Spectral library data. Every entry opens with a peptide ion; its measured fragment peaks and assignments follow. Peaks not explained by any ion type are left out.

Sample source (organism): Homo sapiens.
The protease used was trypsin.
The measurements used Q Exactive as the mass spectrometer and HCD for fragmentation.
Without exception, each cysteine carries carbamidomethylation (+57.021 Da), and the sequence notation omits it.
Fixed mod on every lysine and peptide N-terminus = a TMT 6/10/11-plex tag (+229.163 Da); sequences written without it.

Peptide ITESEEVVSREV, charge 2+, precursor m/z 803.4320
229.118 [0.08] "y2-18"; 230.170 [1.00] "intact tag"; 315.259 [0.28] "a1"; 343.254 [0.40] "b1"
346.124 [0.05] "int. ESE"; 386.204 [0.06] "y3-17"; 444.302 [0.06] "b2"; 573.345 [0.15] "b3"
660.379 [0.12] "b4"; 688.396 [0.17] "y6"; 744.895 [0.05] "b11^2+"; 789.423 [0.23] "b5"
794.423 [0.06] "parent-18^2+"; 799.433 [0.04] "y7-18"; 817.443 [0.14] "y7"; 890.468 [0.11] "a6"
918.463 [0.55] "b6"; 1017.531 [0.38] "b7"; 1033.515 [0.17] "y9"; 1116.597 [0.07] "b8"
1162.555 [0.07] "y10"; 1263.609 [0.37] "y11"
Confidence: 0.99

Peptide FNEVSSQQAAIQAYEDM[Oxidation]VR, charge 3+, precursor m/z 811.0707
136.076 [0.10] "Y immonium"; 158.092 [0.04] "y1-17"; 175.119 [0.10] "y1"; 230.170 [0.35] "intact tag"
274.187 [0.04] "y2"; 303.130 [0.04] "int. SSQ"; 313.187 [0.05] "int. AIQ"; 344.158 [0.04] "int. SQQ"
377.239 [0.09] "b1"; 472.251 [0.17] "y4-64"; 491.283 [0.18] "b2"; 592.329 [0.11] "a3"
601.294 [0.05] "y5-64"; 620.324 [0.91] "b3"; 691.396 [0.12] "a4"; 719.393 [1.00] "b4"
764.357 [0.32] "y6-64"; 788.413 [0.18] "b5-18"; 806.426 [0.49] "b5"; 835.393 [0.48] "y7-64"
875.447 [0.16] "b6-18"; 893.457 [0.30] "b6"; 963.452 [0.40] "y8-64"; 1003.508 [0.05] "b7-18"
1021.514 [0.32] "b7"; 1076.538 [0.24] "y9-64"; 1147.575 [0.23] "y10-64"; 1218.613 [0.20] "y11-64"
1220.615 [0.10] "b9"; 1291.651 [0.10] "b10"; 1346.669 [0.05] "y12-64"
Confidence: 0.90